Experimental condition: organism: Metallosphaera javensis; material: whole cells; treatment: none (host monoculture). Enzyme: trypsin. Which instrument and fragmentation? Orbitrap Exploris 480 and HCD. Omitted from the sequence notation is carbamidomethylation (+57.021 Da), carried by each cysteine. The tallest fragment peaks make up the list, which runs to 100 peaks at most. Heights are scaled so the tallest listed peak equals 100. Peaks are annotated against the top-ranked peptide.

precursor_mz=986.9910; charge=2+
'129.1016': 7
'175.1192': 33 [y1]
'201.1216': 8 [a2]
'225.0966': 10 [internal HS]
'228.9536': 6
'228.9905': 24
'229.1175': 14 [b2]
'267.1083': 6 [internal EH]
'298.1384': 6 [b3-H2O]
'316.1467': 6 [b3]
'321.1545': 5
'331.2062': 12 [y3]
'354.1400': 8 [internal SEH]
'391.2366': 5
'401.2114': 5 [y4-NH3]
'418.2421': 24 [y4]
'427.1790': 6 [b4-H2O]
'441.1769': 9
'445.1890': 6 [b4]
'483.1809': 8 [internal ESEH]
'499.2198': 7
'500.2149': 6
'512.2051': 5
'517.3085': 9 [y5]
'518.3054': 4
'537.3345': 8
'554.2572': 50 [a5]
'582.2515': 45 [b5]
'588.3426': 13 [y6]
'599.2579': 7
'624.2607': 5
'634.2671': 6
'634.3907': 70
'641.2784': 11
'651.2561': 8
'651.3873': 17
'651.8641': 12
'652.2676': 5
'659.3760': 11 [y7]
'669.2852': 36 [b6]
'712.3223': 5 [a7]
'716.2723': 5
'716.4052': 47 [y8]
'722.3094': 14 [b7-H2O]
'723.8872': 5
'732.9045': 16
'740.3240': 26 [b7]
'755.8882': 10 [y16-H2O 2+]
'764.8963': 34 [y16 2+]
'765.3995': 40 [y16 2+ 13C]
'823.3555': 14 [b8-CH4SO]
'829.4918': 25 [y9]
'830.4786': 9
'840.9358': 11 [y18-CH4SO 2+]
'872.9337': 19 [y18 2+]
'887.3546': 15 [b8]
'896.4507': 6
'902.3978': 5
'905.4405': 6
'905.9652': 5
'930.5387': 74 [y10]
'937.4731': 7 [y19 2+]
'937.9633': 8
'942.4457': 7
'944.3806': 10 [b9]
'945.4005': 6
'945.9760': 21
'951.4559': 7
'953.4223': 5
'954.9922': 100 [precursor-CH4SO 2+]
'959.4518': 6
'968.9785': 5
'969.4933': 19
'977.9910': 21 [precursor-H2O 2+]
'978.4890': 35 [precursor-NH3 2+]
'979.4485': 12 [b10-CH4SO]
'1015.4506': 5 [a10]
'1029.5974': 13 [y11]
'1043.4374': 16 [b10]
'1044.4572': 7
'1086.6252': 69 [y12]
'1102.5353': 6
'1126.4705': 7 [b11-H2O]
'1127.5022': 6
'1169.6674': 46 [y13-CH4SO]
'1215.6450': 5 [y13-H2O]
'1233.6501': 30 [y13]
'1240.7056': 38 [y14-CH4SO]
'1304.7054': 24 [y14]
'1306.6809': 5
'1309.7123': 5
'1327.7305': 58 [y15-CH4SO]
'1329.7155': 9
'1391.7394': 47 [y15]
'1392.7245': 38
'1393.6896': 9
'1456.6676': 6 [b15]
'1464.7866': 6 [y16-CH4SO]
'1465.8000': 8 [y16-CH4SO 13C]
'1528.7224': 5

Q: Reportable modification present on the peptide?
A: Yes. Mods: oxidation on M8.

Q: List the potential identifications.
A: VESEHSAM(+15.99)GVTLGAAVSGVR
Assignment confidence: firm, 99%

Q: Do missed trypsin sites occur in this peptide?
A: Zero.

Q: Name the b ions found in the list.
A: b2, b3, b4, b5, b6, b7, b8, b9, b10 and b15.

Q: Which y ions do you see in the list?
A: y1, y3, y4, y5, y6, y7, y8, y9, y10, y11, y12, y13, y14, y15, y16, y18 and y19.